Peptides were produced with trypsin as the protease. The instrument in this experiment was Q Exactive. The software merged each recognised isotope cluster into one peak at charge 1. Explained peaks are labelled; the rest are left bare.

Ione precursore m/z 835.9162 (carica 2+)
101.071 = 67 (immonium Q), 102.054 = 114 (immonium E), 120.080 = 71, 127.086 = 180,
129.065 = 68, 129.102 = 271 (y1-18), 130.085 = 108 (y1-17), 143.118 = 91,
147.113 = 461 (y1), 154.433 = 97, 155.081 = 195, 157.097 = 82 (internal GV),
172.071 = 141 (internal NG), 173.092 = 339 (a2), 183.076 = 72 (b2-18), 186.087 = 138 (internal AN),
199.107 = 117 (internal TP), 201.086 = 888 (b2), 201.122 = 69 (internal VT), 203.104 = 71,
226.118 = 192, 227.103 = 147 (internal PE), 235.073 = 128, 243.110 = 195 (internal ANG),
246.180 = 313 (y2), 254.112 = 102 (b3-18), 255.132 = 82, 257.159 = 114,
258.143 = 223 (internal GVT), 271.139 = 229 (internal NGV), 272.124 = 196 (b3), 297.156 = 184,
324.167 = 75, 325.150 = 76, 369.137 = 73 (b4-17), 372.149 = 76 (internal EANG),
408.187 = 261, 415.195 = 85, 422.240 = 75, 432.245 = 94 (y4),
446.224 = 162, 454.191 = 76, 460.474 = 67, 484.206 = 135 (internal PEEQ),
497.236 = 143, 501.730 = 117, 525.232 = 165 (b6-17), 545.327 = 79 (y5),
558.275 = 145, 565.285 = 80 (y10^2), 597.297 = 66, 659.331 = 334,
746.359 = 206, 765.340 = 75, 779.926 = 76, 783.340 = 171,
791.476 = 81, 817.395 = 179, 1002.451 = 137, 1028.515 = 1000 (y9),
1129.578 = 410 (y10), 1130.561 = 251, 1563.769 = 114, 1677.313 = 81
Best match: AEANGVTPEEQIADVK (firm, 99%)
Modifications: none; Chemical formula: C70H115N19O28; Theoretical neutral mass: 1669.8159 Da; Mass error: +1.2 ppm; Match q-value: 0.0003